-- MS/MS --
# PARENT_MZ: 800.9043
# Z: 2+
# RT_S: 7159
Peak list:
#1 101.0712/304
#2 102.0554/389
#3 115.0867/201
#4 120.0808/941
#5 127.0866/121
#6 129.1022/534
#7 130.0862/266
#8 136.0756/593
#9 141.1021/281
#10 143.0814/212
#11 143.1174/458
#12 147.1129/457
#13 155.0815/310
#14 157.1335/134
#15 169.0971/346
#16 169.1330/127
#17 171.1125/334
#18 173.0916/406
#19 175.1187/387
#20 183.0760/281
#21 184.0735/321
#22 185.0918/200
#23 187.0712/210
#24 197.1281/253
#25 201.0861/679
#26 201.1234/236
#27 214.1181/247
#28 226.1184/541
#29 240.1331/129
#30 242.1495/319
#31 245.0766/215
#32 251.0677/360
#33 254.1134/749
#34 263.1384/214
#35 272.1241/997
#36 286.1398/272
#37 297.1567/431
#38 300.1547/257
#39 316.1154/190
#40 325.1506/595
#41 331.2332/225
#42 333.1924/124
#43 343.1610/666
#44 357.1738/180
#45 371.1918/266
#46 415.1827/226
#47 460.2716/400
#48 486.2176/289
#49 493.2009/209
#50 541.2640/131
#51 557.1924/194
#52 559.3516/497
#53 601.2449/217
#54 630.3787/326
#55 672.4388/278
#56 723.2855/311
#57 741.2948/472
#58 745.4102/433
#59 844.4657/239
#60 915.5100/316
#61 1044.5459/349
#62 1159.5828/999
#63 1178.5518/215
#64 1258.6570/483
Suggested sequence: EAAAVDEAVDAVEALK
Estimated probability: 99%
Modified residues: none; Chemical formula: C68H113N17O27; Intensity explained: 62%; Bond coverage: 13 of 15; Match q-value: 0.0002; Source protein: glutathione transferase (D9Q98_006413, A0A9D4TK61); Position in protein: 84-99; Organism: Chlorella vulgaris; Precursor neutral mass: 1599.794 Da
What each peak is: y1 (147.1129); y3 (331.2332); y4 (460.2716); y5 (559.3516); y6 (630.3787); y7 (745.4102); y8 (844.4657); y9 (915.5100); y10 (1044.5459); y11 (1159.5828); y12 (1258.6570); b2 (201.0861); b3 (272.1241); b4 (343.1610); y1-H2O (129.1022); y1-NH3 (130.0862); b2-H2O (183.0760); b3-H2O (254.1134); b4-H2O (325.1506); a1 (102.0554); a2 (173.0916); internal-AA-CO (115.0867); internal-AA (143.0814); internal-AV-CO (143.1174); internal-AV (171.1125); internal-DA (187.0712); internal-AAA (214.1181); internal-AAV (242.1495); internal-DE (245.0766); internal-AVD (286.1398); internal-EAV (300.1547); internal-DEA (316.1154); internal-AAVD (357.1738); internal-AVEA (371.1918); internal-AVDE (415.1827)

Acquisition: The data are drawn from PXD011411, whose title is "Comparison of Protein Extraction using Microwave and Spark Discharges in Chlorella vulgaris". Organism(s): Chlorella vulgaris. Conditions of this sample: material: whole cells; treatment: spark discharge; extract: pellet; time: directly processed. Enzyme used for proteolysis: trypsin. Instrument: Q Exactive, HCD.